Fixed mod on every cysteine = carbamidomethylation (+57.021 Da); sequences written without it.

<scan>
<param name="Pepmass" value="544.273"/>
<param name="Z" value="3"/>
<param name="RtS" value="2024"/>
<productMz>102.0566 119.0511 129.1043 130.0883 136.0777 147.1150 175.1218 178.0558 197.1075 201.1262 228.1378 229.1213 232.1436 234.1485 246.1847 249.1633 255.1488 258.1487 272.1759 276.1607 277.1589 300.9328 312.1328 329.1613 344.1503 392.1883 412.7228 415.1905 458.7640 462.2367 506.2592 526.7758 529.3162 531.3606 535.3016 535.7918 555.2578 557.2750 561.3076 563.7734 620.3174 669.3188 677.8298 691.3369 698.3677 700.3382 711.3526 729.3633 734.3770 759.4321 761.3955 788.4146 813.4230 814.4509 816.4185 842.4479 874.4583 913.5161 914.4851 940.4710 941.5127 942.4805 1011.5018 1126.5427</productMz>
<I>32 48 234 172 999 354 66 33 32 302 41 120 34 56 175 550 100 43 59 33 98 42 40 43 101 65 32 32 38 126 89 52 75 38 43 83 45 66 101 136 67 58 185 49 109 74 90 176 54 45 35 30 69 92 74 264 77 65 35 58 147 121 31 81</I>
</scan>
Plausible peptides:
#1 YLDIDANQHVNNSK | 0.99
Mods: none
Theoretical neutral mass: 1629.7747 Da
Neutral mass: 1629.797 Da
Residues the ladder does not order: N7-Q8
Ions assigned: 129.10 [y1-H2O] | 130.09 [y1-NH3] | 136.08 [imm. Y] | 147.12 [y1] | 201.13 [internal LD-CO] | 229.12 [internal LD] | 234.15 [y2] | 249.16 [a2] | 277.16 [b2] | 344.15 [internal DID] | 392.19 [b3] | 415.19 [internal DIDA] | 462.24 [y4] | 506.26 [y9(2+)] | 555.26 [y10-NH3(2+)] | 561.31 [y5] | 563.77 [y10(2+)] | 620.32 [y11(2+)] | 669.32 [y12-NH3(2+)] | 677.83 [y12(2+)] | 691.34 [b6] | 698.37 [y6] | 734.38 [y13(2+)] | 940.47 [y8] | 1011.50 [y9] | 1126.54 [y10]

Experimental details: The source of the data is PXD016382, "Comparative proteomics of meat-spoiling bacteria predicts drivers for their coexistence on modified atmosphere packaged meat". Experimental condition: material: bacterial cells; medium: meat simulation medium; time: exponential growth phase. The proteins underwent trypsin digestion. The mass spectrometer used was Q Exactive HF-X, with HCD as the fragmentation method.